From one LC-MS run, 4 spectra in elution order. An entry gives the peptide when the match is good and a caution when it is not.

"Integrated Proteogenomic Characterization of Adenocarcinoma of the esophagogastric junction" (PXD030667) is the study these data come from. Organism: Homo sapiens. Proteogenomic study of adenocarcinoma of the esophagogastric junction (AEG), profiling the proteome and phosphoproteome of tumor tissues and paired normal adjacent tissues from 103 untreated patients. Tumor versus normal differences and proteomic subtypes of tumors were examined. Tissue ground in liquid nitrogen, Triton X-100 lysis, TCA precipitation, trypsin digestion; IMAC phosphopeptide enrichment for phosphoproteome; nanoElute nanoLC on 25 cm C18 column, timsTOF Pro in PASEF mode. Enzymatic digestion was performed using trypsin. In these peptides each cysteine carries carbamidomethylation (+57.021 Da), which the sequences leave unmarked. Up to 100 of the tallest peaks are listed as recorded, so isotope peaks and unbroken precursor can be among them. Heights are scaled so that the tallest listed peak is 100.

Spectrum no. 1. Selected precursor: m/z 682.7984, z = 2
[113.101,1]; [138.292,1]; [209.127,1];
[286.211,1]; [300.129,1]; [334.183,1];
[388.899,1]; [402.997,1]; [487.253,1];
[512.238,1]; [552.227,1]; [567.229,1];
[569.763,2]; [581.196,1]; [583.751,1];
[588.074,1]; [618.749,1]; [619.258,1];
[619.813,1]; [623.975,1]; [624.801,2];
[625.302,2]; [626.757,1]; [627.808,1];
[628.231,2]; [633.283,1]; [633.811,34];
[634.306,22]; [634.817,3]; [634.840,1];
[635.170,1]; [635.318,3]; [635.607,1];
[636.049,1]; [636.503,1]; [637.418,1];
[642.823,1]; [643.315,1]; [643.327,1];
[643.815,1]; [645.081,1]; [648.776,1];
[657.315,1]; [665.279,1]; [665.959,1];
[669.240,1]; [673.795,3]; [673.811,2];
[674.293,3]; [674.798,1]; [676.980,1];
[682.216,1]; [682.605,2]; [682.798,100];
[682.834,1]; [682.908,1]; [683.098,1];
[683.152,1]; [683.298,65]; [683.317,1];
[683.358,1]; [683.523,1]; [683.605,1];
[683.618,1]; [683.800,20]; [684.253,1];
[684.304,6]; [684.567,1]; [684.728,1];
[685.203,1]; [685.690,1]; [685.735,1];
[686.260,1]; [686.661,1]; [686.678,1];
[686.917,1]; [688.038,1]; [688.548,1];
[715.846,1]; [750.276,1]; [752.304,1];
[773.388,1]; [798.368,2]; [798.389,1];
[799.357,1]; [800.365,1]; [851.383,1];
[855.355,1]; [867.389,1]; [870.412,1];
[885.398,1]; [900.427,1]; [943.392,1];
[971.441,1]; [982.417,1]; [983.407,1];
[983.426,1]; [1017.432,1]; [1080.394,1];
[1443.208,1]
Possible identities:
1. KRDS(+79.97)QGTYSSR, high
Backbone bonds with an ion: 6 of 10
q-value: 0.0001
Annotation: y4 = 512.24; y7 = 798.37; y9 = 1080.39; y10^2+ = 618.75; b4 = 567.23; b6 = 752.30; b9^2+ = 552.23; y8-H3PO4 = 867.39; y9-H3PO4 = 982.42; y10-H3PO4^2+ = 569.76; parent-H3PO4^2+ = 633.81; parent-H2O^2+ = 673.80; parent^2+ = 682.80; parent-H2O^2+ isotope = 674.29; parent-H2O^2+ 2nd isotope = 674.80; y9-H3PO4 isotope = 983.43

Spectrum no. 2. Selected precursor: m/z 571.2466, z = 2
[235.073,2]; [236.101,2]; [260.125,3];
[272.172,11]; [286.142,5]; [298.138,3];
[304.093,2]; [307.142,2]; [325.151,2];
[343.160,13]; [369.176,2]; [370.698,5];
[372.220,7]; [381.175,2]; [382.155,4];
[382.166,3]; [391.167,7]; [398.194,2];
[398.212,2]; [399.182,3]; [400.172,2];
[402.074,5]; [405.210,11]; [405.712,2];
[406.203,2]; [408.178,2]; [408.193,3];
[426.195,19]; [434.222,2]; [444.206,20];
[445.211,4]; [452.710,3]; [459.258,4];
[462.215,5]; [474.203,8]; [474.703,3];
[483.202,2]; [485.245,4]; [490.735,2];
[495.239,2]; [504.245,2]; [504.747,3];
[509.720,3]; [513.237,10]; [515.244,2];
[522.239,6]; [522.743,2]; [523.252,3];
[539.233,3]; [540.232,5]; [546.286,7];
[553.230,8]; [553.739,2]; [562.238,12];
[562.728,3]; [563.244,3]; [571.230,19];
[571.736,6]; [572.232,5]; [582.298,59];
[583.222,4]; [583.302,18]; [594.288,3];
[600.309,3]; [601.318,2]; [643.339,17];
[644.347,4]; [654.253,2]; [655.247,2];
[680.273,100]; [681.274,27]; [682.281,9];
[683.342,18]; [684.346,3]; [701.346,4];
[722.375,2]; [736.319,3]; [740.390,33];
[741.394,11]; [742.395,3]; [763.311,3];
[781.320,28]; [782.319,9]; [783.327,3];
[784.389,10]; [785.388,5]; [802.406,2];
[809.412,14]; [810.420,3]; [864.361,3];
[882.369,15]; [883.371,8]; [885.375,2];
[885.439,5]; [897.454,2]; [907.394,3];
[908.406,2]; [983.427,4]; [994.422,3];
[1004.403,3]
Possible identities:
1. SATTTPSGS(+79.97)PR, very high
Backbone bonds with an ion: 6 of 10
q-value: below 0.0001
Annotation: y2 = 272.17; y5 = 583.22; y6 = 680.27; y7 = 781.32; y7^2+ = 391.17; y8 = 882.37; y9 = 983.43; b3 = 260.13; b5 = 462.22; y4-H3PO4 = 398.21; y5-H3PO4 = 485.25; y6-H3PO4 = 582.30; y7-H3PO4 = 683.34; y7-H2O = 763.31; y7-H2O^2+ = 382.16; y8-H3PO4 = 784.39; y8-H2O = 864.36; y9-H3PO4 = 885.44; y9-H2O^2+ = 483.20; b4-H2O = 343.16; b5-H2O = 444.21; a5 = 434.22; parent-H2O^2+ = 562.24; parent-NH3^2+ = 562.73; internal-TPS = 286.14; b5-H2O isotope = 445.21; y6-H3PO4 isotope = 583.30; y6 isotope = 681.27; y6 2nd isotope = 682.28; y7-H3PO4 isotope = 684.35; y7 isotope = 782.32; y7 2nd isotope = 783.33; y8-H3PO4 isotope = 785.39; y8 isotope = 883.37

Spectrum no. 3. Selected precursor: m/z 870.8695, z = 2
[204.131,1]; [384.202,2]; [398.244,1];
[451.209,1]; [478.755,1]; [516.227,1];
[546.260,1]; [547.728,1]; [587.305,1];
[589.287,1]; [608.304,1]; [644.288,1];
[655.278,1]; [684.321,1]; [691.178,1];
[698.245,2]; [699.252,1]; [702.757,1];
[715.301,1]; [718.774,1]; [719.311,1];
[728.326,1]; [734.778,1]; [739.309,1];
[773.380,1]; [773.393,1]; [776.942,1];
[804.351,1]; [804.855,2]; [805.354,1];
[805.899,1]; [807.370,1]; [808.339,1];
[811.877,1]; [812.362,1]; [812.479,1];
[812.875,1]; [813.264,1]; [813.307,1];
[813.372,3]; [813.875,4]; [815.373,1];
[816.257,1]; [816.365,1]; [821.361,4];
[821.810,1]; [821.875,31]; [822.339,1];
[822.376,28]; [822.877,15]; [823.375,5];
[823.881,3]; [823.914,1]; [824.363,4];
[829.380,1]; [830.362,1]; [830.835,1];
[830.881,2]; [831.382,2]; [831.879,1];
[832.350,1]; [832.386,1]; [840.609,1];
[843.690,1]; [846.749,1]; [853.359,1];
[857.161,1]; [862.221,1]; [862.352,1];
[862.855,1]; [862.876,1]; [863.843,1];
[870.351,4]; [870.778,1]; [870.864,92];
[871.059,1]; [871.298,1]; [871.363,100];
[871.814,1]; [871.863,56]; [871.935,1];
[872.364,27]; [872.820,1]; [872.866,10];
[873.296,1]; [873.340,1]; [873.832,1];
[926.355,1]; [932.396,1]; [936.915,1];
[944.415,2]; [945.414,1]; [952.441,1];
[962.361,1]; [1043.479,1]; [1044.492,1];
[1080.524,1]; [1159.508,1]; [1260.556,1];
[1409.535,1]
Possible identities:
1. S(+79.97)RASTDVEMTSSAYR, low
2. SRAS(+79.97)TDVEMTSSAYR, very low
Same sequence; the site is what is uncertain.
Annotation (top candidate): y6 = 684.32; y7 = 815.37; y8 = 944.42; y9 = 1043.48; b6 = 698.25; b8 = 926.36; b4-H3PO4 = 384.20; parent-H3PO4^2+ = 821.88; parent-NH3^2+ = 862.35; parent^2+ = 870.86; b6 isotope = 699.25; parent-H3PO4^2+ isotope = 822.38; parent-H3PO4^2+ 2nd isotope = 822.88; parent-H3PO4^2+ 3rd isotope = 823.38; parent-NH3^2+ isotope = 862.86; parent^2+ isotope = 871.36; parent^2+ 2nd isotope = 871.86; parent^2+ 3rd isotope = 872.36; y8 isotope = 945.41

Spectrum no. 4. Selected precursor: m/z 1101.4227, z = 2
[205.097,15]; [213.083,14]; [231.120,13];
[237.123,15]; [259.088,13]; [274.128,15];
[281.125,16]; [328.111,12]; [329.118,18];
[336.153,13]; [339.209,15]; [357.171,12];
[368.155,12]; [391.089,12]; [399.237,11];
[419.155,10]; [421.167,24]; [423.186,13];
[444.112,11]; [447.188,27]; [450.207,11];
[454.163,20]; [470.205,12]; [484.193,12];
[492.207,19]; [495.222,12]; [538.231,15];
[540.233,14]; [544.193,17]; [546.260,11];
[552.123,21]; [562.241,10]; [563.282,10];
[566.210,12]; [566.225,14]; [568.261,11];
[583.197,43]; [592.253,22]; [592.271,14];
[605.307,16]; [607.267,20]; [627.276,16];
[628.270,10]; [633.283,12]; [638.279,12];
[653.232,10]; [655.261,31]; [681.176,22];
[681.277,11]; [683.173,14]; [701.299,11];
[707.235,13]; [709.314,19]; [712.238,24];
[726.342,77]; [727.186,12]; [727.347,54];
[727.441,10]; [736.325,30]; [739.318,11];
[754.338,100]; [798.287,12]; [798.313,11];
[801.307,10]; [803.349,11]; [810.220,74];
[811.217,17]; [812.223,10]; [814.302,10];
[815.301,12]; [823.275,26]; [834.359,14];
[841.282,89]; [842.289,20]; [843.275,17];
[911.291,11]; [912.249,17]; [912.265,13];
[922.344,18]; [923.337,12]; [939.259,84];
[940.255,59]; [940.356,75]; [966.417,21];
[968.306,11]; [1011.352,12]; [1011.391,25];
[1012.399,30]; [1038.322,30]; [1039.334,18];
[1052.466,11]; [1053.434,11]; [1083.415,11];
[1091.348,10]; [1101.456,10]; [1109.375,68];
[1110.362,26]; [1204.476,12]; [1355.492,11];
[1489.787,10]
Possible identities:
1. YFGTDAVPDGS(+79.97)DEEEVAYTG, high
Backbone bonds with an ion: 5 of 19
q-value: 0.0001
Annotation: y9 = 1012.40; b3 = 368.16; b6 = 655.26; b7 = 754.34; b9 = 966.42; b5-H2O = 566.23; b7-H2O = 736.33; a7 = 726.34; a7 isotope = 727.35